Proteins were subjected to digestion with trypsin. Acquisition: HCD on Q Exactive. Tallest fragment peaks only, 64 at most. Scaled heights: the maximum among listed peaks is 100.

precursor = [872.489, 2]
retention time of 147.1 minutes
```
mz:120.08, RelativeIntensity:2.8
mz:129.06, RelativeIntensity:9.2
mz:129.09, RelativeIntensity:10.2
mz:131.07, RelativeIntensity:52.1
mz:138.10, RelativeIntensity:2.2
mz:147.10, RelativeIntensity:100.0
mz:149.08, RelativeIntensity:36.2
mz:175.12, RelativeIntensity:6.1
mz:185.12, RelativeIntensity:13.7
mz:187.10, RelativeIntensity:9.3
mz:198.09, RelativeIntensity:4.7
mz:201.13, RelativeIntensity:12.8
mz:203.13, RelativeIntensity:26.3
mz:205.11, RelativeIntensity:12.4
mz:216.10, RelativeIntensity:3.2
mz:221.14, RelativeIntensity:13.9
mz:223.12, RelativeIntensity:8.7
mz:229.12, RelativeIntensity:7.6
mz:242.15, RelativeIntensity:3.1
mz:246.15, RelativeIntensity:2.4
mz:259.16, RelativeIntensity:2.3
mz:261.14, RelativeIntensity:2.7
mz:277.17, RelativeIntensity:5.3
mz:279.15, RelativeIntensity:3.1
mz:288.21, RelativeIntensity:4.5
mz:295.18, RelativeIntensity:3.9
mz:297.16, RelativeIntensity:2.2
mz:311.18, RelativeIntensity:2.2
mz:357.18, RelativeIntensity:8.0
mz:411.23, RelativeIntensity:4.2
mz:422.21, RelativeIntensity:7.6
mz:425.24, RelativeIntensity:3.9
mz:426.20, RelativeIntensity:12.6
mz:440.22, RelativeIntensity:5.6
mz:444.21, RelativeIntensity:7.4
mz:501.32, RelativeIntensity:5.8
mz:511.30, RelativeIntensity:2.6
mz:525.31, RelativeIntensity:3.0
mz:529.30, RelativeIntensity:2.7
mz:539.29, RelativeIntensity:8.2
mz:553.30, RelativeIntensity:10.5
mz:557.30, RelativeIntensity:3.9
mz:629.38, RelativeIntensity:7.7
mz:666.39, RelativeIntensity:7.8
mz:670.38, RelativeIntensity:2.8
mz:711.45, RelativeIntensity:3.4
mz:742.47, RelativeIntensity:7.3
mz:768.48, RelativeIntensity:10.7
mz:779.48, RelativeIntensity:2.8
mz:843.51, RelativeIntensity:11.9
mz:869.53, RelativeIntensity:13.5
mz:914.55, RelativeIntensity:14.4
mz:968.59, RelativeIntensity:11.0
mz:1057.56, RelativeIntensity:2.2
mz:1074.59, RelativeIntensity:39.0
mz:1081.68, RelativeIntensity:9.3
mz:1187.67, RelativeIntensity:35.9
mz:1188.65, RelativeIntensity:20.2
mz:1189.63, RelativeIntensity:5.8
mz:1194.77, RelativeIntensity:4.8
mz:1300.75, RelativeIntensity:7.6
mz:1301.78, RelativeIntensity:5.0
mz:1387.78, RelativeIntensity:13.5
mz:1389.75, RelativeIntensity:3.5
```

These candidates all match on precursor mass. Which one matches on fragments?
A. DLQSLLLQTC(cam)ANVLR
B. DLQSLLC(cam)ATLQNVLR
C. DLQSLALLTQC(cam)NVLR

B, DLQSLLC(cam)ATLQNVLR.

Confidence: near certain, 99%
Fragment assignments: y1 (175.12), a2 (201.13), b2 (229.12), y2 (288.21), b3 (357.18), b4-H2O (426.20), b4 (444.21), y4 (501.32), a5 (529.30), b5-H2O (539.29), b5 (557.30), y5 (629.38), b6 (670.38), y6 (742.47), y7 (843.51), y8 (914.55), y9-NH3 (1057.56), y9 (1074.59), y10 (1187.67), y11 (1300.75), y12 (1387.78)